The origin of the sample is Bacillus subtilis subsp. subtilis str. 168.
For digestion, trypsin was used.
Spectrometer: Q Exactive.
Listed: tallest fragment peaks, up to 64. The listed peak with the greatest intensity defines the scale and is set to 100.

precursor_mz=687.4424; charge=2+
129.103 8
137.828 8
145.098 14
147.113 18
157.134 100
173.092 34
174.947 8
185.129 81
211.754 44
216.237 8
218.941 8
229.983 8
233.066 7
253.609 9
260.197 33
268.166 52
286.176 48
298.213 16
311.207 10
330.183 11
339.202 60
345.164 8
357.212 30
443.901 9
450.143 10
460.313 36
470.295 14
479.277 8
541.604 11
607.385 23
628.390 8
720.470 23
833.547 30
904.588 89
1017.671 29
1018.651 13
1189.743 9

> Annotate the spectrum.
[(157.134, "a2"), (904.588, "y8"), (185.129, "b2"), (339.202, "b4-H2O"), (268.166, "b3-H2O"), (286.176, "b3"), (460.313, "y4"), (173.092, "int TA"), (260.197, "y2"), (833.547, "y7"), (357.212, "b4"), (1017.671, "y9"), (720.470, "y6"), (607.385, "y5"), (147.113, "y1"), (298.213, "int IAL"), (470.295, "b5"), (145.098, "int TA-CO"), (1189.743, "y11"), (129.103, "y1-H2O")]

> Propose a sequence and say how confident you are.
ALTAIALLFSILK - very high, 99%